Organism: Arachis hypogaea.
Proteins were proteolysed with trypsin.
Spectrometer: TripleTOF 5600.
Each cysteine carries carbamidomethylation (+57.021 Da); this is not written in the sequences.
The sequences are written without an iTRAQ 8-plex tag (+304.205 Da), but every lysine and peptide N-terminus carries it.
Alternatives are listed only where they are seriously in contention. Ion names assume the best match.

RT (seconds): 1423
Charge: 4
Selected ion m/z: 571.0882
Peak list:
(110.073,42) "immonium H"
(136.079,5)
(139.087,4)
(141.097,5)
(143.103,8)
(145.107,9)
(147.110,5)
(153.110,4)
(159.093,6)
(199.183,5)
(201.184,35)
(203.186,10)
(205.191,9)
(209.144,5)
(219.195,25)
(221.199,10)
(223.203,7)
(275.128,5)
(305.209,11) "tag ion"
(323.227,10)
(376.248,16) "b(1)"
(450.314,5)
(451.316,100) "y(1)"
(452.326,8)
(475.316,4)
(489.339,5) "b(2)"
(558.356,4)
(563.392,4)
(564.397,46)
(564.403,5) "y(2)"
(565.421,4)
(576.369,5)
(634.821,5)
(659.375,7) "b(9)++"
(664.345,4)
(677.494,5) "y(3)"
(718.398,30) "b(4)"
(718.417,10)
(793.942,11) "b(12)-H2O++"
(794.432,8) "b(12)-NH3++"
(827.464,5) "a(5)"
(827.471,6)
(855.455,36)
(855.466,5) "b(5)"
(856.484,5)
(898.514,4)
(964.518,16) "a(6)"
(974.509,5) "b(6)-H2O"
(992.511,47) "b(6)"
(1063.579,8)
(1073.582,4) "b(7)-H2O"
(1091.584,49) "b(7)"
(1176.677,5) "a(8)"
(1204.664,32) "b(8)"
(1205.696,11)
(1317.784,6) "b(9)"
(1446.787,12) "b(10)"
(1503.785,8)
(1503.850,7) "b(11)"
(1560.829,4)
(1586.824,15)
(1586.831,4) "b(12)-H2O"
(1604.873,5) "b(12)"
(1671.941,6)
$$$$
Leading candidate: ALNDHHVLLEGTLLK (firm, 99%)
Formula: C89[13C]14H173N27[15N]2O28; Error: -7.8 ppm; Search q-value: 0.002; Order not fixed by the main ion series: N3-D4